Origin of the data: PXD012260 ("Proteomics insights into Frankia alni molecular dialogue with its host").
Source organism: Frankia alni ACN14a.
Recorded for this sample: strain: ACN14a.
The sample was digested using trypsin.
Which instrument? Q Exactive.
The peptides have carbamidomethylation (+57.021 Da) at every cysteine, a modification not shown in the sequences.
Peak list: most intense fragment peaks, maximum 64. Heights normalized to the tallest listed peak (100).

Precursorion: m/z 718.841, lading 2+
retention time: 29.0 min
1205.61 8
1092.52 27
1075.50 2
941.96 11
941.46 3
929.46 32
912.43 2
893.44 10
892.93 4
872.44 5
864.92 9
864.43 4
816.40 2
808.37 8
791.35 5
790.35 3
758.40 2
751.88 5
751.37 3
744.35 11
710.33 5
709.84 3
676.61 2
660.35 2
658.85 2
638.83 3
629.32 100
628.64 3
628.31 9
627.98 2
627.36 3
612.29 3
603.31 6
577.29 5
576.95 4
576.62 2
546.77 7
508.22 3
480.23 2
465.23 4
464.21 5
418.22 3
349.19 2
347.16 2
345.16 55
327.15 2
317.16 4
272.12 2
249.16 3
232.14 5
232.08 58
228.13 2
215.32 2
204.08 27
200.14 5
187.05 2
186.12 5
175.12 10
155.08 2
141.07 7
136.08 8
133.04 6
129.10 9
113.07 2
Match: CALYGKDPNWGR
Conf.: 0.99
PTMs: only the fixed ones
Calculated mass: 1435.6667 Da
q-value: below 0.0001
Protein match: Arginine biosynthesis bifunctional protein ArgJ (argJ, Q0RFA7)
Location: 296-307
What each peak is: y1 at 175.12; y2 at 232.14; y3 at 418.22; y5 at 629.32; y6 at 744.35; y7 at 872.44; y8 at 929.46; y8 2+ at 465.23; y9 at 1092.52; y9 2+ at 546.77; y10 at 1205.61; y10 2+ at 603.31; y11 2+ at 638.83; b2 at 232.08; b3 at 345.16; b4 at 508.22; b7 at 808.37; y5-NH3 at 612.29; y8-NH3 at 912.43; y9-NH3 at 1075.50; b3-H2O at 327.15; b7-H2O at 790.35; b7-NH3 at 791.35; a1 at 133.04; a2 at 204.08; a3 at 317.16; a4 at 480.23; p-H2O 2+ at 709.84; p-NH3 2+ at 710.33; internal GK at 186.12; internal YGK at 349.19; internal YGKD at 464.21; Y immonium at 136.08